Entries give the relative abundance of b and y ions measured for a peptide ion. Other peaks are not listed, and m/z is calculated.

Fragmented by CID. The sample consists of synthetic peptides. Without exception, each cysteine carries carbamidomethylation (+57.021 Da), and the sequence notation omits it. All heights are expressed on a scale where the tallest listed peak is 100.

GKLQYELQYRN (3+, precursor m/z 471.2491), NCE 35
186.124 7 = b2
214.137 2 = b4²⁺
226.616 4 = y3²⁺
289.162 7 = y2
290.646 14 = y4²⁺
299.208 5 = b3
347.188 20 = y5²⁺
360.190 15 = b6²⁺
411.709 8 = y6²⁺
416.732 44 = b7²⁺
427.266 27 = b4
452.225 100 = y3
480.761 9 = b8²⁺
493.241 26 = y7²⁺
557.270 5 = y8²⁺
562.293 7 = b9²⁺
580.284 45 = y4
590.330 15 = b5
613.812 9 = y9²⁺
640.343 31 = b10²⁺
677.859 3 = y10²⁺
693.368 12 = y5
719.372 18 = b6
832.456 10 = b7
960.515 2 = b8

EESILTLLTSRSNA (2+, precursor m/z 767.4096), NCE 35
259.092 1 = b2
291.130 12 = y3
374.701 1 = y7²⁺
431.243 3 = y8²⁺
447.231 47 = y4
459.209 7 = b4
534.263 54 = y5
538.309 5 = y10²⁺
572.293 14 = b5
622.348 28 = b11²⁺
635.311 100 = y6
638.367 16 = y12²⁺
665.864 16 = b12²⁺
673.340 30 = b6
702.888 26 = y13²⁺
722.886 58 = b13²⁺
748.395 81 = y7
786.424 18 = b7
861.479 38 = y8
899.508 28 = b8
962.527 50 = y9
1000.556 22 = b9
1075.611 30 = y10
1087.588 5 = b10
1188.695 7 = y11
1243.689 70 = b11
1275.727 5 = y12
1330.721 26 = b12

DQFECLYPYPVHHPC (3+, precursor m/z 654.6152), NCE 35
244.093 8 = b2
276.101 2 = y2
373.674 2 = y6²⁺
391.161 2 = b3
413.160 2 = y3
455.205 2 = y7²⁺
503.732 12 = y8²⁺
520.204 3 = b4
550.219 3 = y4
585.263 9 = y9²⁺
641.805 8 = y10²⁺
680.234 1 = b5
721.821 12 = y11²⁺
746.340 10 = y6
775.343 3 = b12²⁺
786.342 25 = y12²⁺
793.319 5 = b6
843.872 5 = b13²⁺
859.876 100 = y13²⁺
892.398 12 = b14²⁺
923.906 2 = y14²⁺
956.382 3 = b7
1006.456 6 = y8
1169.520 1 = y9

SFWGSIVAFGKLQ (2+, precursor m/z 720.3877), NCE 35
235.108 3 = b2
260.160 11 = y2
332.195 3 = y6²⁺
388.255 16 = y3
421.187 3 = b3
445.277 59 = y4
478.208 7 = b4
481.787 3 = y9²⁺
510.298 5 = y10²⁺
565.241 3 = b5
590.811 28 = b11²⁺
592.345 62 = y5
603.338 49 = y11²⁺
647.353 100 = b12²⁺
663.382 93 = y6
676.872 20 = y12²⁺
678.325 24 = b6
762.451 59 = y7
777.393 31 = b7
848.430 26 = b8
875.535 9 = y8
962.567 5 = y9
995.499 45 = b9
1019.588 18 = y10
1052.520 16 = b10
1180.615 31 = b11
1205.668 3 = y11
1293.699 54 = b12